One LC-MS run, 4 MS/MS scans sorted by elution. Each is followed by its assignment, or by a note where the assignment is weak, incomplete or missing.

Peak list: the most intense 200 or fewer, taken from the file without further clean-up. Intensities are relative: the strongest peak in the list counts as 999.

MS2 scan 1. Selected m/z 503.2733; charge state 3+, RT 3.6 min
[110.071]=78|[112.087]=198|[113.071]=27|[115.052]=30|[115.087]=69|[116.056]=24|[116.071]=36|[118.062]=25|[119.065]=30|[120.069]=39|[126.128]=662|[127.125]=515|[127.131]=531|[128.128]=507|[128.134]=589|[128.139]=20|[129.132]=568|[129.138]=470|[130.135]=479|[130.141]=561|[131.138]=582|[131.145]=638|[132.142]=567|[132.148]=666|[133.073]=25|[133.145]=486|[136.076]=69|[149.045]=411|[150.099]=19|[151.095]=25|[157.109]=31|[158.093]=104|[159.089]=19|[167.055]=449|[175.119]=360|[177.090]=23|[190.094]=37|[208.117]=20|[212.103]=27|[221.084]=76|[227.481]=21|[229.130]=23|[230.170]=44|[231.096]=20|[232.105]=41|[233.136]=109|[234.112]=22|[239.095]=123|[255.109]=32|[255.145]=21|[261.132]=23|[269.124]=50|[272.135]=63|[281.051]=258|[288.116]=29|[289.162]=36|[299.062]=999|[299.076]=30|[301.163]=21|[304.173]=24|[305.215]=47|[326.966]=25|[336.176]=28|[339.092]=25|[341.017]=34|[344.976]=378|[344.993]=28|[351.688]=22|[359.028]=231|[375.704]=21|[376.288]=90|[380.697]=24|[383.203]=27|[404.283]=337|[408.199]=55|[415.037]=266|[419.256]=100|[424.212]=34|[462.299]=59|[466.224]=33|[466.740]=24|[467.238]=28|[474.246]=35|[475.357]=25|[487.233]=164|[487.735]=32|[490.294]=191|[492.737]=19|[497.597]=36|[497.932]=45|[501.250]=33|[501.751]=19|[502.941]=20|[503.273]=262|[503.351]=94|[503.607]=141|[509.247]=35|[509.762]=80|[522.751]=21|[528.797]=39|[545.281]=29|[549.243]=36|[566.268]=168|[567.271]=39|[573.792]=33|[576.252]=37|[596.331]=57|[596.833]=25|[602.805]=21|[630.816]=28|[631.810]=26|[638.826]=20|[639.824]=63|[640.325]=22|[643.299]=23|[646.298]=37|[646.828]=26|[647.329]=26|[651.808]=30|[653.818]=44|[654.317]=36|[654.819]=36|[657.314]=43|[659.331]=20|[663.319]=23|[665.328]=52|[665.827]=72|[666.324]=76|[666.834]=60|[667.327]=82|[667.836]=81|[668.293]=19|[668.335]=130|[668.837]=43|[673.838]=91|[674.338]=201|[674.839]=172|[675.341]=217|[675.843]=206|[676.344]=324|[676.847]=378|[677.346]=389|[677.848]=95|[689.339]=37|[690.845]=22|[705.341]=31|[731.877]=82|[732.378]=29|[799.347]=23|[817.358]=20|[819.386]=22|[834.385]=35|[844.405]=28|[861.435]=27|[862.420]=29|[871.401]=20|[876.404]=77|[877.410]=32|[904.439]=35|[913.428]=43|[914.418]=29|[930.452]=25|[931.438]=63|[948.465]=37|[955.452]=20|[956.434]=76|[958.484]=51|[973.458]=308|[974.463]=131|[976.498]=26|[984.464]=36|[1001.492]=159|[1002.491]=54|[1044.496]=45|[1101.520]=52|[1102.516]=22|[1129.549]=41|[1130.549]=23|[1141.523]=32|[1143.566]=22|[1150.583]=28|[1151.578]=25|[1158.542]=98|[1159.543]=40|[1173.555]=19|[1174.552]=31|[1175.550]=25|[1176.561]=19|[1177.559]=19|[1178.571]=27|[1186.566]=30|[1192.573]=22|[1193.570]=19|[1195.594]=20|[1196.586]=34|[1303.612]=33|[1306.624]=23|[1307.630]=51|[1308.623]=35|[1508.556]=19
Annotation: 112.087: imm. R-NH3; 126.128: reporter; 127.125: reporter; 127.131: reporter; 128.128: reporter; 128.134: reporter; 128.139: reporter; 129.132: reporter; 129.138: reporter; 130.135: reporter; 130.141: reporter; 131.138: reporter; 131.145: reporter; 132.142: reporter; 132.148: reporter; 133.145: reporter; 136.076: imm. Y; 157.109: y1-H2O; 158.093: y1-NH3; 175.119: y1; 272.135: y2-NH3; 289.162: y2; 305.215: whole tag; 375.704: y6^2; 419.256: b2; 424.212: y7-NH3^2; 462.299: a3; 490.294: b3; 497.597: precursor-NH3^3; 497.932: precursor-NH3^3 M+1; 501.250: y9-NH3^2; 501.751: y9-NH3^2 M+1; 503.273: precursor^3; 503.607: precursor^3 M+1; 509.247: y4; 509.762: y9^2; 528.797: b9^2; 545.281: y10^2; 549.243: y5-NH3; 566.268: y5; 567.271: y5 M+1; 573.792: y11^2; 904.439: y8-NH3; 1001.492: y9-NH3; 1002.491: y9-NH3 M+1; 1129.549: y11-NH3; 1130.549: y11-NH3 M+1
Interpretation: (tmtpro)-GGAPGNR(me2)GGYNR
Chance of being right: 55%
Next best: anything else [45%]

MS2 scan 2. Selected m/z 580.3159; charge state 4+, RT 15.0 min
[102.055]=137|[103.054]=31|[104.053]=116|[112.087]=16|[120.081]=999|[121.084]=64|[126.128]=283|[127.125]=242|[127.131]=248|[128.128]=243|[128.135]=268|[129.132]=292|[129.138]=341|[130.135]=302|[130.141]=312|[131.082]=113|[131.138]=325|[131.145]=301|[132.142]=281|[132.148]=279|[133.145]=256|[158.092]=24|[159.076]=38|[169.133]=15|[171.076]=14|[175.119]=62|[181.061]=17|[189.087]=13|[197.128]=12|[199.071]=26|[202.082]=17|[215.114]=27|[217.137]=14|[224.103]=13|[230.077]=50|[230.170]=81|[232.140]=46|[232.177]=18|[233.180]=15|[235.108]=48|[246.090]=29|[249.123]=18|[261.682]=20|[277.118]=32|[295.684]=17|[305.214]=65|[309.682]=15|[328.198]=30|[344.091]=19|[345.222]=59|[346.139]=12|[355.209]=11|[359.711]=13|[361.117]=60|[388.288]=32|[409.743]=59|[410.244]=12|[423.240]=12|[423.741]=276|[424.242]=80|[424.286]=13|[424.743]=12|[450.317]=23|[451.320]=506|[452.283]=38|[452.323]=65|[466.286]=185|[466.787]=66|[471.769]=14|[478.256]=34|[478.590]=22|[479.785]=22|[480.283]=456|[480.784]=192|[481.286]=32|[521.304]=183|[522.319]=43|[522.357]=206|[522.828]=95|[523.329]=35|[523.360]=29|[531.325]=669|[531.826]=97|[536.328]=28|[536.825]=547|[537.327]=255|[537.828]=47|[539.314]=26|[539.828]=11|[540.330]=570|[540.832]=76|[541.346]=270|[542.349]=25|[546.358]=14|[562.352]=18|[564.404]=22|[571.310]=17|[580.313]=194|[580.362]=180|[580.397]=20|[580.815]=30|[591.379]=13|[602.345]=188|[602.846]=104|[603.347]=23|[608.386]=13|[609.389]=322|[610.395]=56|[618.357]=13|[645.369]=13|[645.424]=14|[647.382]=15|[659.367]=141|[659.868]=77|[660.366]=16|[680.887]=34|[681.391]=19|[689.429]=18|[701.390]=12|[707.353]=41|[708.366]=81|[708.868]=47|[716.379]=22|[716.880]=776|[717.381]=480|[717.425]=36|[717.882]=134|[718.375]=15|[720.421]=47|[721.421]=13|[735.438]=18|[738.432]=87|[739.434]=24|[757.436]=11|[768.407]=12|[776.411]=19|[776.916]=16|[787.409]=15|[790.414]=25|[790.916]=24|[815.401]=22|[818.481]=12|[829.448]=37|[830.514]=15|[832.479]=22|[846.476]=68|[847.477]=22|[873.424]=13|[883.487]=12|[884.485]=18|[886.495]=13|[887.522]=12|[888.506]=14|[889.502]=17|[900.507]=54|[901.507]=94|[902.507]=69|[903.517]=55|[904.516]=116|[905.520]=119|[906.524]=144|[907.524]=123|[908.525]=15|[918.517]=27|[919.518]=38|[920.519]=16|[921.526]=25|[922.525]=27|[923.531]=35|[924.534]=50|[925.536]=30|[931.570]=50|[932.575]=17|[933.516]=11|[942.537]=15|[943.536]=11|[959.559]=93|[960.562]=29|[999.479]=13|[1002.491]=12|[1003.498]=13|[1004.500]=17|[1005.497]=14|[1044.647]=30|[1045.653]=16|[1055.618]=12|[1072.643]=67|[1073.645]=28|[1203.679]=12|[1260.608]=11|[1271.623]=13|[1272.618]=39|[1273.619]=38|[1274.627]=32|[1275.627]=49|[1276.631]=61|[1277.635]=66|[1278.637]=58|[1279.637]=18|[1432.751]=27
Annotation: 102.055: imm. E; 104.053: imm. M; 112.087: imm. R-NH3; 120.081: imm. F; 121.084: imm. F M+1; 126.128: reporter; 127.125: reporter; 127.131: reporter; 128.128: reporter; 128.135: reporter; 129.132: reporter; 129.138: reporter; 130.135: reporter; 130.141: reporter; 131.082: int SA-CO; 131.138: reporter; 131.145: reporter; 132.142: reporter; 132.148: reporter; 133.145: reporter; 159.076: int SA; 202.082: int ND-CO; 230.077: int ND; 246.090: int MN; 249.123: int FE-CO; 261.682: y2^2; 277.118: int FE; 305.214: whole tag; 359.711: b4^2; 361.117: int MND; 423.741: b5^2; 424.242: b5^2 M+1; 424.743: b5^2 M+2; 451.320: y1; 452.323: y1 M+1; 471.769: b6-NH3^2; 480.283: b6^2; 480.784: b6^2 M+1; 481.286: b6^2 M+2; 522.357: y2; 523.360: y2 M+1; 536.825: b7^2; 537.327: b7^2 M+1; 537.828: b7^2 M+2; 591.379: y3-H2O; 602.345: b8^2; 602.846: b8^2 M+1; 603.347: b8^2 M+2; 609.389: y3; 610.395: y3 M+1; 647.382: b3; 659.367: b9^2; 659.868: b9^2 M+1; 660.366: b9^2 M+2; 701.390: b4-NH3; 708.366: b10-NH3^2; 708.868: b10-NH3^2 M+1; 716.880: b10^2; 717.381: b10^2 M+1; 717.882: b10^2 M+2; 720.421: y4-H2O; 721.421: y4-H2O M+1; 738.432: y4; 739.434: y4 M+1; 790.414: b11^2; 790.916: b11^2 M+1; 818.481: a5; 829.448: b5-NH3; 846.476: b5; 847.477: b5 M+1; 931.570: a6; 932.575: a6 M+1; 942.537: b6-NH3; 943.536: b6-NH3 M+1; 959.559: b6; 960.562: b6 M+1; 1044.647: a7; 1045.653: a7 M+1; 1055.618: b7-NH3; 1072.643: b7; 1073.645: b7 M+1; 1203.679: b8; 1432.751: b10
Interpretation: (tmtpro)-RGEAQLLMNDFESAK(tmtpro) picked at isotope +1
Chance of being right: 99%
Bonds covered: 12 of 14; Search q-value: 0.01; Protein: Peptidyl-prolyl cis-trans isomerase FKBP5 (Fkbp5, Q64378); Protein positions: 357-371

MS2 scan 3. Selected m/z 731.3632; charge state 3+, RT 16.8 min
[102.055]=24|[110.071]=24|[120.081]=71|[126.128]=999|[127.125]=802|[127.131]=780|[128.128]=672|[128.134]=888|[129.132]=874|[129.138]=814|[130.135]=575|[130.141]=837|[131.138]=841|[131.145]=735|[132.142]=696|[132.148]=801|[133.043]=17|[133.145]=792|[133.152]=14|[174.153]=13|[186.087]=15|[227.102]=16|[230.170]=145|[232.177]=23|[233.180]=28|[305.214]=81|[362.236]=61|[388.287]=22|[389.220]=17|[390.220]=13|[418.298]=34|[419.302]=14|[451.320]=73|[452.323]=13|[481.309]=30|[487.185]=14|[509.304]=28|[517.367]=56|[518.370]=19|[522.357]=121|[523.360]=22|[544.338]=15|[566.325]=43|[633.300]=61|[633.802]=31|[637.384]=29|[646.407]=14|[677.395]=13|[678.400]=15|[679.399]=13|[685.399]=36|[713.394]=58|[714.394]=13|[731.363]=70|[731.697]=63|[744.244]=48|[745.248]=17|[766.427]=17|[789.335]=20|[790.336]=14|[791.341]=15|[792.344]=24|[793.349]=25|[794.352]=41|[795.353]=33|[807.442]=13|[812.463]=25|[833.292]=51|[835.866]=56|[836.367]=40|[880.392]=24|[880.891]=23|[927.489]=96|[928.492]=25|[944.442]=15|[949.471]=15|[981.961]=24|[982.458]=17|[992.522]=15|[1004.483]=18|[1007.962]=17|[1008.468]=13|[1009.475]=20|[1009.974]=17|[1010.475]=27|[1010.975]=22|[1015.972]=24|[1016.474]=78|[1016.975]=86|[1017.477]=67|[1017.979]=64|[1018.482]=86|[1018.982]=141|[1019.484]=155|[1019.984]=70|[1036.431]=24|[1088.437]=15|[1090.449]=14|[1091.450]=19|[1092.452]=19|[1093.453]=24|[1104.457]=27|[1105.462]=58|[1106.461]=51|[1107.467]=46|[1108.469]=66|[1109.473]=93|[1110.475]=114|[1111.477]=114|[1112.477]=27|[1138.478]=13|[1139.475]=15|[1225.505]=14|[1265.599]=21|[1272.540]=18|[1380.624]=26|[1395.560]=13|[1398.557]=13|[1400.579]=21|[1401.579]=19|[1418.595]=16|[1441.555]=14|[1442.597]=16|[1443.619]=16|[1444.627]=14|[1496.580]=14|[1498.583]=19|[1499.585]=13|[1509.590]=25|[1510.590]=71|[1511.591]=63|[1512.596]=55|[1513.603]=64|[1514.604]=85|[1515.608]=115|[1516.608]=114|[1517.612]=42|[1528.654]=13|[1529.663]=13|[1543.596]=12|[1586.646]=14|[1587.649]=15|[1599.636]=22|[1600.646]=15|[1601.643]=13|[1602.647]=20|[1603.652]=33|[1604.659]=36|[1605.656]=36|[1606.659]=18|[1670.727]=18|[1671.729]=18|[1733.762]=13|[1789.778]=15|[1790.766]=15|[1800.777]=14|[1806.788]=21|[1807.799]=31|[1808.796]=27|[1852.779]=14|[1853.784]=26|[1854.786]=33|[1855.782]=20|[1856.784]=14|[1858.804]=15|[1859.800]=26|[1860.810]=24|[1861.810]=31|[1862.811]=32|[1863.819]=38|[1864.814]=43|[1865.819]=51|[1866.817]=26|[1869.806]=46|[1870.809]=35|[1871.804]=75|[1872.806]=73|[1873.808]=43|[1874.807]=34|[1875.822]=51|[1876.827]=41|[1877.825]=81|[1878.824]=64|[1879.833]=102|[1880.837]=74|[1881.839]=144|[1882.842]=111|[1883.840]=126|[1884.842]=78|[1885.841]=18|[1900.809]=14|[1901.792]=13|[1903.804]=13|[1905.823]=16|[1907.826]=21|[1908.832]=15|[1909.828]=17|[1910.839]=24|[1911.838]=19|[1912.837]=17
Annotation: 102.055: imm. E; 120.081: imm. F; 126.128: reporter; 127.125: reporter; 127.131: reporter; 128.128: reporter; 128.134: reporter; 129.132: reporter; 129.138: reporter; 130.135: reporter; 130.141: reporter; 131.138: reporter; 131.145: reporter; 132.142: reporter; 132.148: reporter; 133.145: reporter; 133.152: reporter; 305.214: whole tag; 362.236: b1; 451.320: y1; 452.323: y1 M+1; 481.309: a2; 509.304: b2; 522.357: y2; 523.360: y2 M+1; 566.325: b3; 633.300: y8^2; 633.802: y8^2 M+1; 637.384: y3; 685.399: a4; 713.394: b4; 714.394: b4 M+1; 731.363: precursor^3; 731.697: precursor^3 M+1; 766.427: y4; 812.463: b5; 927.489: b6; 928.492: b6 M+1; 1004.483: y6; 1265.599: y8; 1380.624: y9; 1670.727: b12; 1671.729: b12 M+1
Interpretation: (tmtpro)-GFGFVDFNSEEDAK(tmtpro) and a sodium ion in place of a proton (+21.982 Da), position not fixed by the fragments
Chance of being right: 90%
Protein: Nucleolin (Ncl, P09405); Protein positions: 608-621

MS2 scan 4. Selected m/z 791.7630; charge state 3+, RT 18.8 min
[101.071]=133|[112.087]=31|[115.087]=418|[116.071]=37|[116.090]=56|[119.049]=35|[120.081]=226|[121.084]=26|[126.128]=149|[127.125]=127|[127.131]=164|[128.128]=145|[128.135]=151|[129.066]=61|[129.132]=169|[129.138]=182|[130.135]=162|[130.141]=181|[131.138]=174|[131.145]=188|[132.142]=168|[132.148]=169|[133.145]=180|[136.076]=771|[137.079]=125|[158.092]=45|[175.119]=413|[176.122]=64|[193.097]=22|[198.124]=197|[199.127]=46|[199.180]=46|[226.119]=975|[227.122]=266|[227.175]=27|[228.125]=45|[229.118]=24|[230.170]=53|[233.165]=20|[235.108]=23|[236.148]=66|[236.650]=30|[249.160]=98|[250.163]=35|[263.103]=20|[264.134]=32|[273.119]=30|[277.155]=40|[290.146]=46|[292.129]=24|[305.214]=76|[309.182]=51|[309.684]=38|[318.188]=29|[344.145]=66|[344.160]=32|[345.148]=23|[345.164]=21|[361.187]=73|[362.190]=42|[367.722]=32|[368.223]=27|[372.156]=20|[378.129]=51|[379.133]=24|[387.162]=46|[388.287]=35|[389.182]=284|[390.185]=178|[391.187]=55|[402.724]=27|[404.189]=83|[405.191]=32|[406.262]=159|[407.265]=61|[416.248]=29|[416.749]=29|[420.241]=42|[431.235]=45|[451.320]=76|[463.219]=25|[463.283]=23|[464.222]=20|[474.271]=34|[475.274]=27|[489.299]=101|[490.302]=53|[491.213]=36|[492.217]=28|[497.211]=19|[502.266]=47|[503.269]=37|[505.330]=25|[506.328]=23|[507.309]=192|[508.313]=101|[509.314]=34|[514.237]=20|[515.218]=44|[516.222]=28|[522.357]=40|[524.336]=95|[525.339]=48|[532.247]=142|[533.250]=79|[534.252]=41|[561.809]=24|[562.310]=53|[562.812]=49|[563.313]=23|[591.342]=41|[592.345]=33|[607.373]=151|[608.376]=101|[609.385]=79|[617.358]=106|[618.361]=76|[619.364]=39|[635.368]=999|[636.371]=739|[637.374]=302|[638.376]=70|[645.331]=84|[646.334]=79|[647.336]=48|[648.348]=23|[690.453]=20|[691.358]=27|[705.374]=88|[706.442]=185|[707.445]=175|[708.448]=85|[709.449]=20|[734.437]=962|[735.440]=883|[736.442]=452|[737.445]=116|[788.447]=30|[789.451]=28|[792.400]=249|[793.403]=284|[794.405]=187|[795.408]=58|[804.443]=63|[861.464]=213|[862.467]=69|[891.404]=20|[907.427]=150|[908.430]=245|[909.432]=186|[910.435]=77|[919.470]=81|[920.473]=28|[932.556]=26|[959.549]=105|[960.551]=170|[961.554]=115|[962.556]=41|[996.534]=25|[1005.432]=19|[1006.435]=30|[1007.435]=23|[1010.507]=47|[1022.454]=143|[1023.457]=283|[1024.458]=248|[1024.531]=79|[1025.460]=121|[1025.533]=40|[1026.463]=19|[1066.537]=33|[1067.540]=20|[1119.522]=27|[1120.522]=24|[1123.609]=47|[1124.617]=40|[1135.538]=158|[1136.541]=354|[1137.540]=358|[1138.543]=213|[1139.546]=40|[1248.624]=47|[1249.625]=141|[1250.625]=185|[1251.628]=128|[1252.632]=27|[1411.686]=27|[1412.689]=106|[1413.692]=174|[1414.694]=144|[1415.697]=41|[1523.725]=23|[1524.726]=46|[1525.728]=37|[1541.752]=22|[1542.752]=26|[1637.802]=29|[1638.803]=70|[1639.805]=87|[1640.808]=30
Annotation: 126.128: reporter; 127.125: reporter; 127.131: reporter; 128.128: reporter; 128.135: reporter; 129.132: reporter; 129.138: reporter; 130.135: reporter; 130.141: reporter; 131.138: reporter; 131.145: reporter; 132.142: reporter; 132.148: reporter; 133.145: reporter; 136.076: imm. Y; 137.079: imm. Y M+1; 305.214: whole tag; 420.241: b1; 451.320: y1; 505.330: y2-NH3; 522.357: y2; 648.348: b3; 705.374: b4; 804.443: b5; 861.464: b6; 862.467: b6 M+1; 996.534: a7; 1010.507: y7; 1024.531: b7; 1025.533: b7 M+1
Interpretation: (tmtpro)-N(deam)DLGVGYLLLGDNDSAK(tmtpro)
Chance of being right: 90%
Precursor mass error: -2.1 ppm; Bonds covered: 9 of 16; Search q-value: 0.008; Protein: Aspartyl/asparaginyl beta-hydroxylase (Asph, Q8BSY0); Protein positions: 441-457

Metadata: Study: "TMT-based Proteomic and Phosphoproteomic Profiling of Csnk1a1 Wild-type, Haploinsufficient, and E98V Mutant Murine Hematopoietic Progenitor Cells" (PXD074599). The specimen is from Mus musculus. Conditions of this sample: material: hematopoietic progenitor cells; extract: total proteome; mixed genotypes: Csnk1a1 wild type, heterozygous floxed, haploinsufficient, E98V mutant; fraction: 28. The digest was prepared with trypsin. These are HCD spectra acquired on Orbitrap Exploris 480.